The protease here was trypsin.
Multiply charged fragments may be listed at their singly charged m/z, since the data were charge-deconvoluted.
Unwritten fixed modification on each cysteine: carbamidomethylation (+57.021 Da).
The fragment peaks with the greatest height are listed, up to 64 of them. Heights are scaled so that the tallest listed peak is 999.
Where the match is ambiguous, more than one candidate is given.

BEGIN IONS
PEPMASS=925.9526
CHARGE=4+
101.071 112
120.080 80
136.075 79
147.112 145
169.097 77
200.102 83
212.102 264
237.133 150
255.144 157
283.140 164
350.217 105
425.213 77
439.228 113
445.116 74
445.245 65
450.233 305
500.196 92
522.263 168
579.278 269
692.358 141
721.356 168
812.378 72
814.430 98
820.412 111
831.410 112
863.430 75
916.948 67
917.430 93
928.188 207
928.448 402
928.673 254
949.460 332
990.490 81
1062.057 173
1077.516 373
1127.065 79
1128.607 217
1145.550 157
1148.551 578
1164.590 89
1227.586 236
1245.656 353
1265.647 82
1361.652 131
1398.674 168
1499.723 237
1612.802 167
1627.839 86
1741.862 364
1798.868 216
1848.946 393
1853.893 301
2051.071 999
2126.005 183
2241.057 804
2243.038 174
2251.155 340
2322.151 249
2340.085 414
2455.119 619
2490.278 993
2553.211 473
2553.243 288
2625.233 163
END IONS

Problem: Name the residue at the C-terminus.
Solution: Lysine, i.e. K.

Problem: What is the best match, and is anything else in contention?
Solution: VHIEFTEGEDKITLEGPTEDVNVAQEQIEGM(+15.99)VK
Chance of being right: 0.99

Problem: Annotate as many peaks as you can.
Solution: imm(Q) (101.07), imm(F) (120.08), y1 (147.11), internal-AQ (200.10), b2 (237.13), b3 (350.22), y4 (450.23), y5 (579.28), y6 (692.36), y7 (820.41), y8 (949.46), b18-NH3++ (990.49), y9 (1077.52), y10 (1148.55), b22++ (1227.59), y12 (1361.65), b12 (1398.67), b13 (1499.72), b14 (1612.80), b15 (1741.86), b16 (1798.87), b19 (2126.01), b20 (2241.06), b21 (2340.09), b23 (2553.24)

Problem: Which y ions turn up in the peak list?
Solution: y1, y4, y5, y6, y7, y8, y9, y10 and y12.